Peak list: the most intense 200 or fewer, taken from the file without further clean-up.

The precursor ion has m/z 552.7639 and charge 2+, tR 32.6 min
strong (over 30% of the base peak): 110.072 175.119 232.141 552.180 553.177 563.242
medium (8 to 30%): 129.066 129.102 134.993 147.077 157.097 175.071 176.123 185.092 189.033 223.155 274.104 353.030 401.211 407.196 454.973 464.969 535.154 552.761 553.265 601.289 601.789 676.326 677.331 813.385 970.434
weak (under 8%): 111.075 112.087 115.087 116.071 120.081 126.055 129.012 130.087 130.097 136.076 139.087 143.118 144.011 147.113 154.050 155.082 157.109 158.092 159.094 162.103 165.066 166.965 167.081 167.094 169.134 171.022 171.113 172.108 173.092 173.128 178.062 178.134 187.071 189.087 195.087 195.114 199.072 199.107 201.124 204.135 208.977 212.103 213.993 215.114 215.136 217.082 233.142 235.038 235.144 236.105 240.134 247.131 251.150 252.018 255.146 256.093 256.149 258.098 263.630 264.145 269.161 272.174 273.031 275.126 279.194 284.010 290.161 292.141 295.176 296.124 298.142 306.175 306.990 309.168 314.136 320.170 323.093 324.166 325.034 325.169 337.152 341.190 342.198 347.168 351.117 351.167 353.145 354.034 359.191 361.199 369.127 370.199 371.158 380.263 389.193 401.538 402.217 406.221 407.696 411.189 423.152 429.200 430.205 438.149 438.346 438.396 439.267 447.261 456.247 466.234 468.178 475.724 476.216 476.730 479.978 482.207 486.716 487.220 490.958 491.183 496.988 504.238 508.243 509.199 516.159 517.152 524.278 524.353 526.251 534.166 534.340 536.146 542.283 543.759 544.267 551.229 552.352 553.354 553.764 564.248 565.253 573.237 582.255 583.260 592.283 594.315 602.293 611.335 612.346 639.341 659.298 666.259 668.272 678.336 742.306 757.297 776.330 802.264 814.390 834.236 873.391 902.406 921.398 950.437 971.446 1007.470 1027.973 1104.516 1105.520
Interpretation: PGHHISEDGR
Estimated confidence: 99%
Next best: nothing close
PTMs: none
Matched intensity: 33%
Bond coverage: 8 of 9
Residues the ladder does not order: S6-E7
Matched peaks: y2 = 232.141, y1 = 175.119, imm. H = 110.072, y5 = 563.242, y6 = 676.326, y7 = 813.385, y1+i = 176.123, parent(2+) = 552.761, y7(2+) = 407.196, parent(2+)+i = 553.265, y6+i = 677.331, y5+i = 564.248, y1-17 = 158.092, y3 = 347.168, y7+i = 814.390, y2-17 = 215.114, b4 = 429.200, b8 = 873.391, y2+i = 233.142, b3 = 292.141, parent = 1104.516, b5 = 542.283, imm. R-17 = 112.087, parent-18(2+) = 543.759, y9 = 1007.470, y1-18 = 157.109, y8(2+) = 475.724, parent+i = 1105.520, y8 = 950.437, b5-18 = 524.278, parent(2+)+2i = 553.764, y6-17 = 659.298, b2 = 155.082, imm. H+i = 111.075, y9(2+) = 504.238, a3 = 264.145, y7(2+)+i = 407.696, y5+2i = 565.253, y6+2i = 678.336, y1-17+i = 159.094, b4-18 = 411.189, b4+i = 430.205

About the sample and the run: Sample organism: Homo sapiens. Fragmented using HCD.